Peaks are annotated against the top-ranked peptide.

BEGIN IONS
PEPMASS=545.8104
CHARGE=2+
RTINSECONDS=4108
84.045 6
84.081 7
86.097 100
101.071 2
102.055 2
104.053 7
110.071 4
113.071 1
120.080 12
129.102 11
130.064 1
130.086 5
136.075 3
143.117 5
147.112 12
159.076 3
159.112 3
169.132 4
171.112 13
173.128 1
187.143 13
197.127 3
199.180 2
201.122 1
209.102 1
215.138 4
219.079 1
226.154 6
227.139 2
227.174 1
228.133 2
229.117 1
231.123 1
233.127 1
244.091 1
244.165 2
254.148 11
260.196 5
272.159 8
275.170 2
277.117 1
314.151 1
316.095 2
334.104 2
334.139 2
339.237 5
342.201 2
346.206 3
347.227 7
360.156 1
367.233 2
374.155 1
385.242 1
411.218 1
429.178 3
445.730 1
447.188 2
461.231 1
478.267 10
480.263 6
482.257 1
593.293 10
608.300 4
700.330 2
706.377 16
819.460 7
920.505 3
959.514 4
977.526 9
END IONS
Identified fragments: y1 +K at 147.11, y2 +L at 260.20, y3 +S at 347.23, y4 +M at 478.27, y5 +D at 593.29, y6 +L at 706.38, y7 +L at 819.46, y8 +T at 920.51, y9 +G at 977.53, b2 +IG at 171.11, b3 +T at 272.16, b4 +L at 385.24, y1-H2O at 129.10, y1-NH3 at 130.09, y9-H2O at 959.51, y9-H2O^2 at 480.26, b3-H2O at 254.15, b4-H2O at 367.23, a2 at 143.12, a3 at 244.17, int GT at 159.08, int SL-CO at 173.13, int TL-CO at 187.14, int TL-H2O at 197.13, int LL-CO at 199.18, int SL at 201.12, int TL at 215.14, int MS at 219.08, int LL at 227.17, int LD at 229.12, int DMS-H2O at 316.10, int DMS at 334.10, int LLD at 342.20, int LDM at 360.16, int LDMS at 447.19, imm K-NH3 at 84.08, imm L/I at 86.10, imm M at 104.05
Call: IGTLLDMSLK (prob. 99%)
Chemical formula: C48H87N11O15S; Monoisotopic mass: 1089.6104 Da; Mass error: -3.8 ppm; Intensity explained: 79%; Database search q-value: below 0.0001; Protein match: DNA-directed RNA polymerase subunit beta' (rpoC, A0A0K2G9J9); Precursor neutral mass: 1089.606 Da; Order not fixed by the main ion series: none
Likely interfering peptide: KHHAPYGVFEGMTIFDAGAK (4+, m/z 544.77): y3 at 275.17, y4 at 346.21, y5 at 461.23, y6 at 608.30

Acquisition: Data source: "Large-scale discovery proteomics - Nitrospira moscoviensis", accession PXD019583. organism=Nitrospira moscoviensis. Sample details: run type: fraction series; strain: M-1; genome: NZ_CP011801.1; material: cells; medium: NOB mineral salts medium with nitrite; setting: membrane bioreactor, steady state; extract: soluble protein fraction, high pH reversed-phase fractionated; fraction: high pH fraction 6. The sample was digested using trypsin. Instrument = Q Exactive.